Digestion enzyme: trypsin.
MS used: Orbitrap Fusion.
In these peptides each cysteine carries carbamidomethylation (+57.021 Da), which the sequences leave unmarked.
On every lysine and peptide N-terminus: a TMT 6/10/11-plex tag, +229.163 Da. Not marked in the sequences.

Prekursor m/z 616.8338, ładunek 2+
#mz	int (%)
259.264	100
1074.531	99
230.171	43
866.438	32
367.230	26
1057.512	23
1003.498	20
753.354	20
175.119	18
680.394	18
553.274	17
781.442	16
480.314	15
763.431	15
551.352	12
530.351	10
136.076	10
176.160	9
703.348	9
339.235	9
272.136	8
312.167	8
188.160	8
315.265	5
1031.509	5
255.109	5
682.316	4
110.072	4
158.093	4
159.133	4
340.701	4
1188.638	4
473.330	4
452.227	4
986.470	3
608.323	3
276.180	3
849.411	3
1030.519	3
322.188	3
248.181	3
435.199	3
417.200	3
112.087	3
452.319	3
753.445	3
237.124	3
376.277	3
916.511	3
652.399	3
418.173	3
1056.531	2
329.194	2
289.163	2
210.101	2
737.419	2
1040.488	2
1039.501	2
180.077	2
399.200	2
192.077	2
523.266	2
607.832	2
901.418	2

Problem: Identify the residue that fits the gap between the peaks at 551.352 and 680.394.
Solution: Spacing 129.042 -> glutamate (E), residue mass 129.043.

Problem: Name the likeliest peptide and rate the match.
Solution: HLAETYNR, 99%

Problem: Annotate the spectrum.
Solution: 230.171: tag ion | 866.438: y7 | 367.230: b1 | 753.354: y6 | 175.119: y1 | 680.394: b4 | 553.274: y4 | 781.442: b5 | 480.314: b2 | 763.431: b5-H2O | 551.352: b3 | 136.076: Imm-Y | 339.235: a1 | 272.136: y2-NH3 | 682.316: y5 | 110.072: Imm-H | 158.093: y1-NH3 | 340.701: b4++ | 452.227: y3 | 608.323: precursor-NH3++ | 849.411: y7-NH3 | 435.199: y3-NH3 | 112.087: Imm-R-NH3 | 452.319: a2 | 753.445: a5 | 652.399: a4 | 289.163: y2 | 607.832: precursor-H2O++

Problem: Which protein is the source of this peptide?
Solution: Transketolase (tkt, P45694), residues 133 to 140.